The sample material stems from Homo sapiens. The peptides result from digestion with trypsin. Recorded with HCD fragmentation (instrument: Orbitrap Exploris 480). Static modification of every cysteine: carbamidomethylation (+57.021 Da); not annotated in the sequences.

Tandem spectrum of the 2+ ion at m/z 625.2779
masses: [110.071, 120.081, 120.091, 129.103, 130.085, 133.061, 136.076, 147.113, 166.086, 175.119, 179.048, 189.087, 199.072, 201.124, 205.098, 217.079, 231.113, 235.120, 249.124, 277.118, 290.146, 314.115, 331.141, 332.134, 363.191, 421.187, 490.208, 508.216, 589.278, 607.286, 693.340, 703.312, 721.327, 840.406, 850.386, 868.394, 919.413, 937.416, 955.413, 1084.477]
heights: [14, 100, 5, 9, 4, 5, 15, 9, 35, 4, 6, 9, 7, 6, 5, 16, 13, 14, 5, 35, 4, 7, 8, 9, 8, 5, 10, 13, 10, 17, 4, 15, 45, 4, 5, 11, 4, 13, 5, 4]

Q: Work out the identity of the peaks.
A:
- 110.071: immonium H
- 120.081: immonium F
- 166.086: y1
- 235.120: b2
- 277.118: y2-H2O
- 332.134: b3-H2O
- 421.187: b4
- 490.208: b5-H2O
- 508.216: b5
- 589.278: b6-H2O
- 607.286: b6
- 703.312: b7-H2O
- 721.327: b7
- 840.406: a8
- 850.386: b8-H2O
- 868.394: b8
- 937.416: b9-H2O
- 1084.477: b10

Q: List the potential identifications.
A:
  HPDASVNFSEF	99%

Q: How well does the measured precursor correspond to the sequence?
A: m/z (calc) = 625.2778; error = +0.1 ppm.

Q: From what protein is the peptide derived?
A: High mobility group protein B1 (HMGB1, P09429), residues 31 to 41.